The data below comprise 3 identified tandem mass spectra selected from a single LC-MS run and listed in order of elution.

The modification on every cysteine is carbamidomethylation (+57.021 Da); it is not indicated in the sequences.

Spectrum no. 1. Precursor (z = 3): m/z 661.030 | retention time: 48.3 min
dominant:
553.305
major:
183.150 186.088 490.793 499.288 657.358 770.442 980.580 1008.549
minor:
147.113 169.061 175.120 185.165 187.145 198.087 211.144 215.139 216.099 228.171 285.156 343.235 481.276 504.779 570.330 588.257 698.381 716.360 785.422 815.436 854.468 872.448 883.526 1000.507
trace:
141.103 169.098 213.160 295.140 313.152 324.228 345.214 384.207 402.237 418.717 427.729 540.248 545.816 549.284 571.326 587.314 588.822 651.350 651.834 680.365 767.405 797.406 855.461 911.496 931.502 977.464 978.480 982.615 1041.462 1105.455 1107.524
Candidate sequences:
- GQVKPSTSSQPILSAPGPTK as its M+1 isotope [0.90]
Elemental formula: C86H146N24O29
Annotated peaks: 141.10 [internal AP-CO] | 147.11 [y1] | 169.06 [b2-NH3] | 169.10 [internal AP] | 183.15 [internal PI-CO] | 186.09 [b2] | 198.09 [internal SQ-H2O] | 211.14 [internal PI] | 216.10 [internal SQ] | 228.17 [internal VK] | 285.16 [b3] | 295.14 [internal SQP-H2O] | 313.15 [internal SQP] | 324.23 [internal PIL] | 345.21 [y3] | 384.21 [b8-H2O++] | 402.24 [y4] | 481.28 [y5-H2O] | 490.79 [y10++] | 499.29 [y5] | 545.82 [y11-H2O++] | 549.28 [b11++] | 553.31 [y6-NH3] | 570.33 [y6] | 657.36 [y7] | 698.38 [b7] | 767.41 [b8-H2O] | 770.44 [y8] | 785.42 [b8] | 872.45 [b9] | 883.53 [y9] | 980.58 [y10] | 1000.51 [b10]

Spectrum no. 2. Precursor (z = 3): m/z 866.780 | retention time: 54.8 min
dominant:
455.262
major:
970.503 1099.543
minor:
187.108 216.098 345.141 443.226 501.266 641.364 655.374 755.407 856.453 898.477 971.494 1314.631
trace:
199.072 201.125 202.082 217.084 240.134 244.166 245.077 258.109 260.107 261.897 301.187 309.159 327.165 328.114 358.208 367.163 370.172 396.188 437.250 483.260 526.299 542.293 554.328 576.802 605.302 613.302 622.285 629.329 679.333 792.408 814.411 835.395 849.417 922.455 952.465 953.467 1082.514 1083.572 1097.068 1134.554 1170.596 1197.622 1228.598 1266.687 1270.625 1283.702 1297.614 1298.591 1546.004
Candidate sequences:
- SVSNLQKPTQSISQENTNSVPGGPK as its M+1 isotope [0.90]
Elemental formula: C108H181N33O41
Annotated peaks: 187.11 [b2] | 201.13 [internal SI] | 202.08 [internal SN] | 216.10 [internal QS] | 244.17 [y2] | 258.11 [internal QE] | 301.19 [y3] | 309.16 [internal PGGP] | 327.17 [internal PTQ] | 345.14 [internal SQE] | 358.21 [y4] | 370.17 [b4-H2O] | 443.23 [internal SNLQ] | 455.26 [y5] | 483.26 [b5-H2O] | 501.27 [b5] | 542.29 [b10++] | 554.33 [y6] | 576.80 [b11-H2O++] | 605.30 [y12-H2O++] | 629.33 [b6] | 641.36 [y7] | 755.41 [y8] | 814.41 [b15++] | 856.45 [y9] | 953.47 [y10-NH3] | 970.50 [y10] | 1082.51 [y11-NH3] | 1083.57 [b10] | 1097.07 [y21-NH3++] | 1099.54 [y11] | 1266.69 [b12-NH3] | 1283.70 [b12] | 1297.61 [y13-NH3] | 1314.63 [y13]

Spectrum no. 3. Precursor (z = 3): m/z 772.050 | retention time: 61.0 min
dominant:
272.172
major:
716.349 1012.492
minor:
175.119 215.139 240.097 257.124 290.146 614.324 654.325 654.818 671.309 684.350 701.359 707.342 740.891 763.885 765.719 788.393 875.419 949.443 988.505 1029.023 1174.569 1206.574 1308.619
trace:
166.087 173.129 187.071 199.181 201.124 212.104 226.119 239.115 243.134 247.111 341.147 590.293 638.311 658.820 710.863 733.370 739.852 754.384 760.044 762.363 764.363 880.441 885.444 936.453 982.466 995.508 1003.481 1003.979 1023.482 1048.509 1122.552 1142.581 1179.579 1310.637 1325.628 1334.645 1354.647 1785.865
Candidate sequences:
- QQTSSRPPASVGELSSSGLGDPR as its M+1 isotope [0.90]
Elemental formula: C94H157N31O37
Annotated peaks: 173.13 [internal LS-CO] | 175.12 [y1] | 187.07 [internal GE] | 201.12 [internal LS] | 215.14 [internal EL-CO] | 239.12 [b2-H2O] | 240.10 [b2-NH3] | 243.13 [internal EL] | 257.12 [b2] | 272.17 [y2] | 341.15 [b3-NH3] | 590.29 [b12-NH3++] | 614.32 [y6] | 654.33 [b13-H2O++] | 654.82 [b13-NH3++] | 671.31 [b6-NH3] | 701.36 [y7] | 707.34 [y15-H2O++] | 710.86 [b14-H2O++] | 716.35 [y15++] | 754.38 [b15-H2O++] | 765.72 [prec-H2O+++] | 788.39 [y8] | 875.42 [y9] | 936.45 [b9-NH3] | 988.51 [y10] | 1012.49 [b21-H2O++] | 1023.48 [b10-NH3] | 1029.02 [y21++] | 1122.55 [b11-NH3] | 1174.57 [y12] | 1179.58 [b12-NH3] | 1308.62 [b13-NH3] | 1325.63 [b13]

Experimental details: Organism of origin: Homo sapiens. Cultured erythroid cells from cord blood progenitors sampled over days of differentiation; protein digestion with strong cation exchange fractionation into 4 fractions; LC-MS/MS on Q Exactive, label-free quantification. The sample: strain: UT-7; material: cultured cells; fraction: SCX fraction 2; method: Q Exactive, label-free. Proteolysis was carried out with trypsin. Fragmentation: HCD.